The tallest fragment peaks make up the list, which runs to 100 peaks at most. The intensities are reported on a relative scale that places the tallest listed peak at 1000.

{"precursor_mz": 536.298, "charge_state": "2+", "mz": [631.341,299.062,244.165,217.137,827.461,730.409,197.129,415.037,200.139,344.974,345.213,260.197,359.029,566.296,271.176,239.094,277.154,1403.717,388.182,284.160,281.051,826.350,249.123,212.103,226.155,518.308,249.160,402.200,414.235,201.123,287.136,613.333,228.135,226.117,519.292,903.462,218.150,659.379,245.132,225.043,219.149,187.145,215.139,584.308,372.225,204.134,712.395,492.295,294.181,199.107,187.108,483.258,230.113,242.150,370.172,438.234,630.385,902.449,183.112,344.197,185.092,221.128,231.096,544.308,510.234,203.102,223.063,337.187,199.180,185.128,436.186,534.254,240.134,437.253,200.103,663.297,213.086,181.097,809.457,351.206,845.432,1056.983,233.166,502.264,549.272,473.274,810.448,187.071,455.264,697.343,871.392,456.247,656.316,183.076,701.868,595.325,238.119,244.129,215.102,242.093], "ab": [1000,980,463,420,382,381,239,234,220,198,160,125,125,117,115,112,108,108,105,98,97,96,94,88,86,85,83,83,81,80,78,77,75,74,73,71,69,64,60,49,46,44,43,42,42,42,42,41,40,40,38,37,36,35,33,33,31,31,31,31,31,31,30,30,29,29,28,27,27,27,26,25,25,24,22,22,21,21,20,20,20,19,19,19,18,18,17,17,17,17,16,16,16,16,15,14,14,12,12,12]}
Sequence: LMPVSAQTPK 99%
PTMs: none
Calculated mass: 1070.5794 Da
Bonds covered: 7 of 9
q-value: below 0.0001
Protein: M-phase phosphoprotein 8 (MPHOSPH8, Q99549)
Location: 378-387
Peak annotations: y(2) = 244.165 | y(3) = 345.213 | y(4) = 473.274 | y(5) = 544.308 | y(6) = 631.341 | y(7) = 730.409 | y(8) = 827.461 | y(8)(2+) = 414.235 | b(2) = 245.132 | y(2)-18 = 226.155 | y(4)-18 = 455.264 | y(4)-17 = 456.247 | y(6)-18 = 613.333 | y(7)-18 = 712.395 | y(8)-18 = 809.457 | a(2) = 217.137 | internal PVS = 284.160 | internal SAQ = 287.136 | internal SAQT = 388.182 | internal PVSAQ = 483.258

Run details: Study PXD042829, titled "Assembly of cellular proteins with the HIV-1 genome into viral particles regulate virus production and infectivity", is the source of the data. The biological source of the sample is Homo sapiens. Sample conditions: strain: SupT1; material: whole-cell lysate; dataset: whole-cell proteome. Proteolytic enzyme: trypsin. Instrument used: Q Exactive. Peaks come from MaxQuant's processed lists, in which most multiply charged fragments are given as 1+.